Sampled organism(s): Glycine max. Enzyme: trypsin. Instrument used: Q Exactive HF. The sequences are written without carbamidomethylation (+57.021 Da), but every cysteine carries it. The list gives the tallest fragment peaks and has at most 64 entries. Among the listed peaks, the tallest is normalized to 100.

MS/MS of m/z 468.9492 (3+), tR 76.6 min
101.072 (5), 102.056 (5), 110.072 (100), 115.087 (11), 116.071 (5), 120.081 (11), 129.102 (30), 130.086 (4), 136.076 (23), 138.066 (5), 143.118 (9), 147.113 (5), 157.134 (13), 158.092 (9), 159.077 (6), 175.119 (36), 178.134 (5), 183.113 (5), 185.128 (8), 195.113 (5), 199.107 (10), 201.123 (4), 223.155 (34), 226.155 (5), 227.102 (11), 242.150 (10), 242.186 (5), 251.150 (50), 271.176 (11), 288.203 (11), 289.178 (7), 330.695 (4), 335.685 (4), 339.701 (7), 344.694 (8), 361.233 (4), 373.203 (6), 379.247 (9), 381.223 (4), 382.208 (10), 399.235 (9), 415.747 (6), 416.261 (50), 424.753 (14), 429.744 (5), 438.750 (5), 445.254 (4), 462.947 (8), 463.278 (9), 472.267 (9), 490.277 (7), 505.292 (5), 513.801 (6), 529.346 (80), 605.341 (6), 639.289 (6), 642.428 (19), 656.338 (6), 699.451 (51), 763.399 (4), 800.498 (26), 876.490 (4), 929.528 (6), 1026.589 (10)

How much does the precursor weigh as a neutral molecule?
Neutral mass = 3 × (m/z − 1.00728) = 1403.826 Da.

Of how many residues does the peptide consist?
Length: 12 residues.

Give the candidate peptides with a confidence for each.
{"HLKPETGLLQIR": "99%"}

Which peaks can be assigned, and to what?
{"101.07": "imm. Q", "102.06": "imm. E", "110.07": "imm. H", "158.09": "y1-NH3+", "159.08": "internal TG", "175.12": "y1+", "199.11": "internal PE-CO", "223.16": "a2+", "226.16": "internal KP", "227.10": "internal PE", "242.15": "internal LQ", "242.19": "internal LK", "251.15": "b2+", "271.18": "y2-NH3+", "288.20": "y2+", "344.69": "b6-H2O++", "361.23": "b3-H2O+", "373.20": "b7-H2O++", "379.25": "b3+", "382.21": "b7++", "399.24": "y3-NH3+", "416.26": "y3+", "429.74": "b8-H2O++", "438.75": "b8++", "462.95": "precursor-H2O+++", "463.28": "precursor-NH3+++", "505.29": "y9-NH3++", "513.80": "y9++", "529.35": "y4+", "605.34": "b5+", "642.43": "y5+", "699.45": "y6+", "800.50": "y7+", "876.49": "b8+", "1026.59": "y9+"}

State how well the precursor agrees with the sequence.
The m/z calculates to 468.9489, so the error is +0.6 ppm.

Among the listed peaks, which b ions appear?
b2, b3, b5, b7 and b8.

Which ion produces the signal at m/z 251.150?
The ion at m/z 251.150 is b2+, corresponding to the first 2 residues (HL), charge 1+.

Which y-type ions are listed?
y1, y2, y3, y4, y5, y6, y7 and y9.